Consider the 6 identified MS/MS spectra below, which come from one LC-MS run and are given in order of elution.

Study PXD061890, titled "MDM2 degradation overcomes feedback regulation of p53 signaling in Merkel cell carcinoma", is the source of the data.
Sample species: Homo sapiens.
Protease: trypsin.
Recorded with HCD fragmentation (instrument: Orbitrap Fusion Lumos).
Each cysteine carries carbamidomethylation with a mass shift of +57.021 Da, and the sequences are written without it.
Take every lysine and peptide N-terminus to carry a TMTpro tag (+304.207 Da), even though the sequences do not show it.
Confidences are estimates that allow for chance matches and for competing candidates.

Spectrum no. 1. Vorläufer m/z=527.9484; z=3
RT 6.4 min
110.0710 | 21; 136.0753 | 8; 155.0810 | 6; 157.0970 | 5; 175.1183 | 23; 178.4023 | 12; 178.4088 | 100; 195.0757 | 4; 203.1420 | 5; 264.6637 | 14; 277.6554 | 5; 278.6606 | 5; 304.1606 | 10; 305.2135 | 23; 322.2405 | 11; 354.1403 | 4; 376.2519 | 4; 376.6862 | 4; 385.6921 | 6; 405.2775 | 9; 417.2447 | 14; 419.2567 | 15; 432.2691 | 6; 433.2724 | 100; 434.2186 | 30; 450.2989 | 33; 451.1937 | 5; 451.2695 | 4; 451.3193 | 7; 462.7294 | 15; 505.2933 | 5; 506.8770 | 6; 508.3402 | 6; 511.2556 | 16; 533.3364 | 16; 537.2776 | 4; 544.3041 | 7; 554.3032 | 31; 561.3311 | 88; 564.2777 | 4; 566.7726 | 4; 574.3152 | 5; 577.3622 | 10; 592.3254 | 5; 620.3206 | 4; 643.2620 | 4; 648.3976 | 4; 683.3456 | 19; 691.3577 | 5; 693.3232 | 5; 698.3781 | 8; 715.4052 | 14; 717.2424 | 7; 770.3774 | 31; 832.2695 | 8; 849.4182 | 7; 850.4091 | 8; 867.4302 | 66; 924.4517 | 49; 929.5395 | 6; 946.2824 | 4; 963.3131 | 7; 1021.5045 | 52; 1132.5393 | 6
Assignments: {"175.1183": "y1 +R", "304.1606": "y2 +E", "417.2447": "y3 +I", "554.3032": "y4 +H", "277.6554": "y4^2", "683.3456": "y5 +E", "770.3774": "y6 +S", "385.6921": "y6^2", "867.4302": "y7 +P", "434.2186": "y7^2", "924.4517": "y8 +G", "462.7294": "y8^2", "1021.5045": "y9 +P", "511.2556": "y9^2", "433.2724": "b1 +Q", "561.3311": "b2 +Q", "715.4052": "b4 +PG", "537.2776": "y4-NH3", "376.6862": "y6-H2O^2", "849.4182": "y7-H2O", "850.4091": "y7-NH3", "1132.5393": "y10-NH3", "566.7726": "y10-NH3^2", "544.3041": "b2-NH3", "698.3781": "b4-NH3", "405.2775": "a1", "533.3364": "a2", "155.0810": "int(PG)", "354.1403": "int(SEH)", "451.1937": "int(PSEH)", "564.2777": "int(PSEHI)", "693.3232": "int(PSEHIE)", "110.0710": "immonium H", "305.2135": "cleaved tag"}
Putative IDs:
1) QQPGPSEHIER, probability 99%
Backbone bonds with an ion: 10 of 10

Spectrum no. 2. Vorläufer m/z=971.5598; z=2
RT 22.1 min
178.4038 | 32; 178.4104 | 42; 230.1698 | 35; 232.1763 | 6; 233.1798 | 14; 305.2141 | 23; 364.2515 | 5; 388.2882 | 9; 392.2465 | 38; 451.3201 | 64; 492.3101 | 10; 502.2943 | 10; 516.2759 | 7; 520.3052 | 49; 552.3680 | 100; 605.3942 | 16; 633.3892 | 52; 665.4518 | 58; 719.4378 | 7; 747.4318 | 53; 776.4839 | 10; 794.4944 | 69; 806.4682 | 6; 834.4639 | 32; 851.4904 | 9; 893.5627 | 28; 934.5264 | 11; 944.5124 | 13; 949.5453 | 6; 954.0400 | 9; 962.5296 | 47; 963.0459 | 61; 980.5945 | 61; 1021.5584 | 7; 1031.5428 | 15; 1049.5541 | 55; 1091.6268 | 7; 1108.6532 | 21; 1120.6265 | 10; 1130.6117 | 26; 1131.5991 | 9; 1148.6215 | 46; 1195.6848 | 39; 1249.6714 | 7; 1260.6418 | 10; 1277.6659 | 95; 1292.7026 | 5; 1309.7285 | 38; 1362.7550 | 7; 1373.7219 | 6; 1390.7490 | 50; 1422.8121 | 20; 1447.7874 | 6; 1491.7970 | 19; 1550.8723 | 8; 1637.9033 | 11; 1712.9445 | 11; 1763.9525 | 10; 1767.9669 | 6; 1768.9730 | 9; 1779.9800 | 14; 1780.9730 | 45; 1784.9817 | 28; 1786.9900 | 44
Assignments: {"451.3201": "y1 +K", "552.3680": "y2 +T", "665.4518": "y3 +I", "794.4944": "y4 +E", "893.5627": "y5 +V", "980.5945": "y6 +S", "1108.6532": "y7 +Q", "1195.6848": "y8 +S", "1309.7285": "y9 +N", "1422.8121": "y10 +L", "1550.8723": "y11 +Q", "392.2465": "b1 +S", "520.3052": "b2 +Q", "633.3892": "b3 +L", "747.4318": "b4 +N", "834.4639": "b5 +S", "962.5296": "b6 +Q", "1049.5541": "b7 +S", "1148.6215": "b8 +V", "1277.6659": "b9 +E", "1390.7490": "b10 +I", "1491.7970": "b11 +T", "776.4839": "y4-H2O", "1091.6268": "y7-NH3", "1292.7026": "y9-NH3", "502.2943": "b2-H2O", "944.5124": "b6-H2O", "1031.5428": "b7-H2O", "1130.6117": "b8-H2O", "1131.5991": "b8-NH3", "1260.6418": "b9-NH3", "1373.7219": "b10-NH3", "364.2515": "a1", "492.3101": "a2", "605.3942": "a3", "719.4378": "a4", "806.4682": "a5", "934.5264": "a6", "1021.5584": "a7", "1120.6265": "a8", "1249.6714": "a9", "1362.7550": "a10", "963.0459": "prec-NH3^2", "305.2141": "cleaved tag"}
Putative IDs:
1) SQLNSQSVEITK, probability 99%
Backbone bonds with an ion: 11 of 11

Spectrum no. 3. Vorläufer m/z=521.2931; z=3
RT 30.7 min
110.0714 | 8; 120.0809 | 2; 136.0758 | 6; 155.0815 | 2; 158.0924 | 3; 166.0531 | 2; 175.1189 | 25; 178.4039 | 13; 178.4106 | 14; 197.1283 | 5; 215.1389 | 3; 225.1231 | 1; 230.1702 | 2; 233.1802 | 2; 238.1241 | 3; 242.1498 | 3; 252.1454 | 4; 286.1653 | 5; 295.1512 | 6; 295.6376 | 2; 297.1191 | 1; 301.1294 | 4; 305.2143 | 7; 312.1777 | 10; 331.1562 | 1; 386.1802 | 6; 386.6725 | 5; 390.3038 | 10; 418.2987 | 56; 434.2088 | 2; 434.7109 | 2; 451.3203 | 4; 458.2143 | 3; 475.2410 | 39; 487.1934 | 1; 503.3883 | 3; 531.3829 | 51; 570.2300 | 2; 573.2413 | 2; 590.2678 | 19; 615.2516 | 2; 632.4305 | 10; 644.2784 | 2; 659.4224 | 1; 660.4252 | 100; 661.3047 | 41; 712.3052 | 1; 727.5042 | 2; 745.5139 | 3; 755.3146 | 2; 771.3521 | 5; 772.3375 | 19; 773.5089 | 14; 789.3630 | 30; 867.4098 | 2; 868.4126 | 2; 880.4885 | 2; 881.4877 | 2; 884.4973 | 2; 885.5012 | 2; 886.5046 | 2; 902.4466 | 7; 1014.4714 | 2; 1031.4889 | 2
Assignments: {"175.1189": "y1 +R", "312.1777": "y2 +H", "475.2410": "y3 +Y", "238.1241": "y3^2", "590.2678": "y4 +D", "295.6376": "y4^2", "661.3047": "y5 +A", "331.1562": "y5^2", "789.3630": "y6 +Q", "902.4466": "y7 +I", "1031.4889": "y8 +E", "418.2987": "b1 +L", "531.3829": "b2 +L", "660.4252": "b3 +E", "773.5089": "b4 +I", "158.0924": "y1-NH3", "295.1512": "y2-NH3", "458.2143": "y3-NH3", "573.2413": "y4-NH3", "644.2784": "y5-NH3", "771.3521": "y6-H2O", "772.3375": "y6-NH3", "386.1802": "y6-H2O^2", "386.6725": "y6-NH3^2", "1014.4714": "y8-NH3", "390.3038": "a1", "503.3883": "a2", "632.4305": "a3", "745.5139": "a4", "242.1498": "int(IQ)", "301.1294": "int(YH)", "487.1934": "int(ADYH)", "110.0714": "immonium H", "136.0758": "immonium Y", "305.2143": "cleaved tag"}
Putative IDs:
1) LLEIQADYHR, probability 99%
Backbone bonds with an ion: 9 of 9

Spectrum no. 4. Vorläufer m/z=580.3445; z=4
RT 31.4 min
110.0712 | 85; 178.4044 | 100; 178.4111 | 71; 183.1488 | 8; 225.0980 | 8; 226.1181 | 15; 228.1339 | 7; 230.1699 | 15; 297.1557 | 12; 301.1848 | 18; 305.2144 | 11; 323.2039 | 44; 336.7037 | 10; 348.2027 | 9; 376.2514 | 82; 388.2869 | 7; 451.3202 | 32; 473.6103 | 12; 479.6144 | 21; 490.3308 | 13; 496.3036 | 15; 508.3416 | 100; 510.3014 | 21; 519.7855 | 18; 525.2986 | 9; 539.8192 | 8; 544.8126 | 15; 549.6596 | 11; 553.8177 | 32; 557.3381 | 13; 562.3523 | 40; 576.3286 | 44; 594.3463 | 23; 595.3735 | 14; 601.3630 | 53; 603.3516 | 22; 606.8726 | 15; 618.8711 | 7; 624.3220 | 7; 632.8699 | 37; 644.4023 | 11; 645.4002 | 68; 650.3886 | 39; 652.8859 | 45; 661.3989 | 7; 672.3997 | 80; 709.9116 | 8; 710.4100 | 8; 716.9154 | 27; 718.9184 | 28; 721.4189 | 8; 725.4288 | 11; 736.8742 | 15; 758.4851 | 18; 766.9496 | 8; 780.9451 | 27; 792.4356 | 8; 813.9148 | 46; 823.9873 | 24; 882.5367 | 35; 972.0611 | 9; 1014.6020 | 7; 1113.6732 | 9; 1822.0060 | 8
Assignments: {"451.3202": "y1 +K", "508.3416": "y2 +G", "645.4002": "y3 +H", "323.2039": "y3^2", "758.4851": "y4 +L", "1014.6020": "y6 +QQ", "1113.6732": "y7 +V", "557.3381": "y7^2", "606.8726": "y8^2 +V", "650.3886": "y9^2 +S", "718.9184": "y10^2 +H", "479.6144": "y10^3", "823.9873": "y12^2 +PL", "549.6596": "y12^3", "972.0611": "y15^2 +PQA", "376.2514": "b1 +A", "601.3630": "b3 +PQ", "672.3997": "b4 +A", "882.5367": "b6 +PL", "510.3014": "b7^2 +H", "553.8177": "b8^2 +S", "603.3516": "b9^2 +V", "652.8859": "b10^2 +V", "716.9154": "b11^2 +Q", "780.9451": "b12^2 +Q", "490.3308": "y2-H2O", "709.9116": "y10-H2O^2", "710.4100": "y10-NH3^2", "766.9496": "y11-NH3^2", "544.8126": "b8-H2O^2", "594.3463": "b9-H2O^2", "644.4023": "a4", "225.0980": "int(HS)", "226.1181": "int(PQ)", "228.1339": "int(VQ)", "297.1557": "int(PQA)", "348.2027": "int(PLH)", "110.0712": "immonium H", "305.2144": "cleaved tag"}
Putative IDs:
1) APQAPLHSVVQQLHGK, probability 99%
Backbone bonds with an ion: 13 of 15

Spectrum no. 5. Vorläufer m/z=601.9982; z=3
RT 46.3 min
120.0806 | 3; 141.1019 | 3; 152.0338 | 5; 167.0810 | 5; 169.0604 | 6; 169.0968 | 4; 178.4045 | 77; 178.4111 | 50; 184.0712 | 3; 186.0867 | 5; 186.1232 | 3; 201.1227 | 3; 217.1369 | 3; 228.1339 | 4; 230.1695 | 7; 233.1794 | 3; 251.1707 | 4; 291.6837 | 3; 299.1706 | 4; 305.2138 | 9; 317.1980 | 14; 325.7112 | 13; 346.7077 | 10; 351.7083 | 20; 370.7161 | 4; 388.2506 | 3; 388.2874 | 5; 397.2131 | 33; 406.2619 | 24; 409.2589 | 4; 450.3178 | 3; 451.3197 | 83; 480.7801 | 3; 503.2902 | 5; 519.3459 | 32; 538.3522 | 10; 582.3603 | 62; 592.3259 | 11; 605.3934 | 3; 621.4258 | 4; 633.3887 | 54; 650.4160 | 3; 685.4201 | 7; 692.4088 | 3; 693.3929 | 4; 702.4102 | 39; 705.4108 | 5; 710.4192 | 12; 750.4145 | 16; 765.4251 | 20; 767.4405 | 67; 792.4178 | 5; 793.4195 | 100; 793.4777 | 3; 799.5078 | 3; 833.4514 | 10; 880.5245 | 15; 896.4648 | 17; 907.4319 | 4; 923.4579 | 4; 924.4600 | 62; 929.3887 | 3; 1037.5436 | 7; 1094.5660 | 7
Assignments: {"451.3197": "y1 +K", "582.3603": "y2 +M", "291.6837": "y2^2", "710.4192": "y3 +Q", "767.4405": "y4 +G", "880.5245": "y5 +I", "406.2619": "b1 +T", "519.3459": "b2 +L", "633.3887": "b3 +N", "793.4195": "b4 +C", "924.4600": "b5 +M", "1037.5436": "b6 +I", "1094.5660": "b7 +G", "692.4088": "y3-H2O", "693.3929": "y3-NH3", "750.4145": "y4-NH3", "907.4319": "b5-NH3", "605.3934": "a3", "765.4251": "a4", "896.4648": "a5", "186.0867": "int(GQ)", "228.1339": "int(LN)", "299.1706": "int(IGQ)", "305.2138": "cleaved tag"}
Putative IDs:
1) TLNCMIGQMK, probability 99%
Backbone bonds with an ion: 9 of 9

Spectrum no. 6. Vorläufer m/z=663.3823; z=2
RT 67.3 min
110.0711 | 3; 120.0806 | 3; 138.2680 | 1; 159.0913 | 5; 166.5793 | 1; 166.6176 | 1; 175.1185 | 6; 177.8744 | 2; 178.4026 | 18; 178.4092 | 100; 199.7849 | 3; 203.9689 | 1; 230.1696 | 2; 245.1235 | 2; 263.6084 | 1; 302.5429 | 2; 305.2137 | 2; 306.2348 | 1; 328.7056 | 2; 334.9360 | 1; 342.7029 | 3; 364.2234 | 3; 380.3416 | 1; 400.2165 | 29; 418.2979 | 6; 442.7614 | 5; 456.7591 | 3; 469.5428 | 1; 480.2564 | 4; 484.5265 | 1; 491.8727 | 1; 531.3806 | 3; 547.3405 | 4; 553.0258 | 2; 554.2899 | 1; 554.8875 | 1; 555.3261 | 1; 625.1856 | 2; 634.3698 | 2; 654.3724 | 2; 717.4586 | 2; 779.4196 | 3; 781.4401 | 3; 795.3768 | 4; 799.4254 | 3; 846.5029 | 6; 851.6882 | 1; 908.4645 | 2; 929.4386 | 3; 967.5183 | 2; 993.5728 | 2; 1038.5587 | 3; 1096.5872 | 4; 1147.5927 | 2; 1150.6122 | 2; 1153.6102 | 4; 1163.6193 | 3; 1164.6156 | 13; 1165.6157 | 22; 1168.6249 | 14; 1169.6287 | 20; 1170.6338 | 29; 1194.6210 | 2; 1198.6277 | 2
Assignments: {"175.1185": "y1 +R", "779.4196": "y6", "908.4645": "y7 +E", "418.2979": "b1 +L", "547.3405": "b2 +E", "634.3698": "b3 +S", "781.4401": "b4 +F", "967.5183": "b5 +W", "1038.5587": "b6 +A", "654.3724": "prec-H2O^2", "120.0806": "immonium F", "159.0913": "immonium W", "305.2137": "cleaved tag"}
Putative IDs:
1) LESFWALR, probability 90%
Backbone bonds with an ion: 7 of 7